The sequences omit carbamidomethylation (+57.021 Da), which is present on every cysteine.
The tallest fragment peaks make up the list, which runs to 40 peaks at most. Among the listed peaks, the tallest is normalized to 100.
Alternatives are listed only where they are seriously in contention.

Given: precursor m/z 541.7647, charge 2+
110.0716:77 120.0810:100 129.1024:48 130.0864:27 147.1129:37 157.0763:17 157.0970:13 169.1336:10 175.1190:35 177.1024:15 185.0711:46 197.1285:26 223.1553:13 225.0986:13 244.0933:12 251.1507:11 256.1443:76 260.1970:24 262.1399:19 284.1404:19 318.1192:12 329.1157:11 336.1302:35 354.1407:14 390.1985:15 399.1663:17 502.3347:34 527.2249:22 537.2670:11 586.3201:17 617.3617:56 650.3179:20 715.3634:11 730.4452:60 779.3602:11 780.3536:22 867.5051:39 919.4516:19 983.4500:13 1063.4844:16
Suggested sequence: VGFEGM[Oxidation]ADLK
Probability correct: 99%
Modified residues: oxidation on M6
Calculated mass: 1081.5114 Da
Explained intensity: 31%
Bond coverage: 6 of 9
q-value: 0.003
Order not fixed by the main ion series: G5-D8
Explained peaks:
- y1, 147.1129
- y2, 260.1970
- y6, 650.3179
- y7, 779.3602
- y9, 983.4500
- b2, 157.0970
- y1-NH3, 130.0864
- y6-CH4SO, 586.3201
- y7-CH4SO, 715.3634
- y9-CH4SO, 919.4516
- a2, 129.1024
- F immonium, 120.0810

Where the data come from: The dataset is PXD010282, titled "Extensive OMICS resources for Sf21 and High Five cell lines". The study covers Spodoptera frugiperda and Trichoplusia ni. Conditions of this sample: strain: Sf21; material: cells; extract: tryptic peptides, high pH reversed-phase prefractionated; method: MaxQuant Andromeda peak list, HCD FTMS. The protease here was trypsin. Note that fragments of known charge are reported as if singly charged.